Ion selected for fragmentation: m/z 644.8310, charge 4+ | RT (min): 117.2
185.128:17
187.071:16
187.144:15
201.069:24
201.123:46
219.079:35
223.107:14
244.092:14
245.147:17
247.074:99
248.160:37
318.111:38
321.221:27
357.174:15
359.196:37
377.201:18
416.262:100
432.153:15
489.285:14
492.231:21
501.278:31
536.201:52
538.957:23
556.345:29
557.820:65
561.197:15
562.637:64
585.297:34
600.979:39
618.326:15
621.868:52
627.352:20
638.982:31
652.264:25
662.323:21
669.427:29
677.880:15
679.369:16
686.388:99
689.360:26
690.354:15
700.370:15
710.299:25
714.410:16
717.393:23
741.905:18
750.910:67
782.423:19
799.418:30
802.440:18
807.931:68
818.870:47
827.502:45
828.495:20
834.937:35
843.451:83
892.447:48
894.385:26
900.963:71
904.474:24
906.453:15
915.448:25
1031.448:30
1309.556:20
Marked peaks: 248.160: y2 | 377.201: y3 | 492.231: y4 | 652.264: y5 | 894.385: y7 | 1031.448: y8 | 818.870: y13^2 | 556.345: b5 | 669.427: b6 | 827.502: b8 | 359.196: y3-H2O | 710.299: y11-NH3^2
Call: KKDALLSALSIQNYHLEC(cam)N(deam)ETK
Chance of being right: 0.90
Molecular formula: C111H182N30O38S | Calculated mass: 2575.2952 Da | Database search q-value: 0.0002 | Taxon: Mus musculus | Observed mass: 2575.295 Da | Stretches of unproven order: K1-L5, S7-A8, S10-Y14, L16-E17, T21-K22

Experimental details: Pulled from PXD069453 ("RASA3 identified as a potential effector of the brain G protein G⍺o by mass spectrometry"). Taxon: Mus musculus. The study asks whether activated Gαo directly binds effector proteins in the brain. Gαo complexes were immunopurified from mouse brain lysates pretreated with GDP or GTPγS, with control IgG immunoprecipitations as negative controls, in triplicate, and analysed by LC-MS/MS to find proteins enriched with active Gαo. Recorded for this sample: material: whole brain lysate immunoprecipitate; treatment: control IgG IP; extract: gel plug in-gel tryptic digest. Cleavage enzyme: trypsin. The spectra were recorded on Q Exactive Plus.